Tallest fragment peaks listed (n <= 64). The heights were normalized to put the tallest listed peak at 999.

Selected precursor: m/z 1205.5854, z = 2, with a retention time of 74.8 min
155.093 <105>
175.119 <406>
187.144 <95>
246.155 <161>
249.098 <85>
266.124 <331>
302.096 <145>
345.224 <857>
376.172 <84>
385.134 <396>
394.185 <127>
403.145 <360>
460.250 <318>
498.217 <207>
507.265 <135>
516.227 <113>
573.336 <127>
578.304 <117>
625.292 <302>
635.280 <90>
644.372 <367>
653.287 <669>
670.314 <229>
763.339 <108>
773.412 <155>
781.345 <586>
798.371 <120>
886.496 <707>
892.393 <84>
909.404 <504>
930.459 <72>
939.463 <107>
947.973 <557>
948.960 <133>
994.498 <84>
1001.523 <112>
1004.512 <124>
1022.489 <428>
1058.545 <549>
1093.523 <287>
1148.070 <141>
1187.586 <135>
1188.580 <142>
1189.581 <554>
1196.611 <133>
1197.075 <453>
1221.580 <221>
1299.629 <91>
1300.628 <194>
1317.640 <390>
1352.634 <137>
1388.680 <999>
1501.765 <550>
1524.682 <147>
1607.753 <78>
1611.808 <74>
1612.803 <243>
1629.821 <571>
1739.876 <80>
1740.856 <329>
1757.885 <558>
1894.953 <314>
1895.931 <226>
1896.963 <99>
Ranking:
- DGETIHQQLAQMGDLEAIDVAR [high]
Formula: C100H164N30O37S
Calculated mass: 2409.1594 Da
Precursor error: -1.3 ppm
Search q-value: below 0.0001
Peak labels:
- 1388.680: y13
- 345.224: y3
- 886.496: y8
- 653.287: b6
- 781.345: b7
- 1629.821: y15
- 1757.885: y16
- 947.973: y17++
- 1189.581: y11
- 1501.765: y14
- 1058.545: y10
- 909.404: b8
- 1197.075: precursor-NH3++
- 1022.489: b9
- 175.119: y1
- 385.134: b4-H2O
- 1317.640: y12
- 644.372: y6
- 403.145: b4
- 266.124: internal HQ
- 1740.856: y16-NH3
- 460.250: y4
- 1894.953: y17
- 625.292: a6
- 1093.523: b10
- 1612.803: y15-NH3
- 1221.580: b11
- 498.217: b5-H2O
- 1300.628: y12-NH3
- 246.155: y2
- 773.412: y7
- 1524.682: b14
- 302.096: b3
- 1148.070: y21++
- 1352.634: b12
- 507.265: internal IHQQ
- 394.185: internal HQQ
- 573.336: y5
- 1004.512: y18++
- 516.227: b5
- 1001.523: y9
- 763.339: b7-H2O
- 939.463: y17-NH3++
- 1299.629: y12-H2O
- 635.280: b6-H2O
- 994.498: a9
- 1739.876: y16-H2O
- 1611.808: y15-H2O

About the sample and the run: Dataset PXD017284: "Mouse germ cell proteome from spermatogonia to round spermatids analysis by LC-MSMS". The sample was prepared from Mus musculus. Experimental condition: material: male germ cells; time: round spermatids; fraction: fraction 1. The digest was prepared with trypsin. Note that the data were acquired on Q Exactive HF with HCD fragmentation.